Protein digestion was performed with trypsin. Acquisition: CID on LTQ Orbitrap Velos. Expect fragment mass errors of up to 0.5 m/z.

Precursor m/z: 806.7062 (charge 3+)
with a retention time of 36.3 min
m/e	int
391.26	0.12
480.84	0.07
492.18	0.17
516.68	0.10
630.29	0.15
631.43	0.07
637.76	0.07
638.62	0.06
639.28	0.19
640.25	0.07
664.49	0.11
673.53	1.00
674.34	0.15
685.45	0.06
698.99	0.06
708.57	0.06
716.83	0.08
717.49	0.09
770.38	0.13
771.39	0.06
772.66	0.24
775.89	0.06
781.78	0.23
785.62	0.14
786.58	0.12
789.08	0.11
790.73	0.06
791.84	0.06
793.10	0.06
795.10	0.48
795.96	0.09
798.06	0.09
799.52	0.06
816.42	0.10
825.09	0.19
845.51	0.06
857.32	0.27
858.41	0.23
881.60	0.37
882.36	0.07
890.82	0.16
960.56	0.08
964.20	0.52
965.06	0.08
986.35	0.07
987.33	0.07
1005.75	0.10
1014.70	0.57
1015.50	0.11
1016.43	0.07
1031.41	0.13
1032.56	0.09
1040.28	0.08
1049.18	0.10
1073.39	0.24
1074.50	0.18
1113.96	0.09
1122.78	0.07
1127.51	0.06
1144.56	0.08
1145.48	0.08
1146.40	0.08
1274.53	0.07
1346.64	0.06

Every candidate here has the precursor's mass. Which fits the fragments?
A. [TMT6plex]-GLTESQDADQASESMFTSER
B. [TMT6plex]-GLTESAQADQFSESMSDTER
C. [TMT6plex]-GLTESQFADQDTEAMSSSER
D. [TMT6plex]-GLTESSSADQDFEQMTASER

A
How many b and y ions match? 15 for A, 4 for B, 4 for C and 3 for D.

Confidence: near certain
Fragment annotation:
  391.26 y3
  492.18 y4
  630.29 b4
  631.43 b4 isotope
  637.76 b10(2+)
  639.28 y5
  640.25 y5 isotope
  664.49 b11-18(2+)
  673.53 b11(2+)
  716.83 b12(2+)
  770.38 y6
  771.39 y6 isotope
  781.78 b13(2+)
  825.09 b14(2+)
  845.51 b6
  857.32 y7
  881.60 b15-18(2+)
  890.82 b15(2+)
  960.56 b7
  964.20 b16(2+)
  986.35 y8
  1014.70 b17(2+)
  1031.41 b8
  1032.56 b8 isotope
  1073.39 y9
  1074.50 y9 isotope
  1127.51 y10-17
  1144.56 y10
  1146.40 b9
  1274.53 b10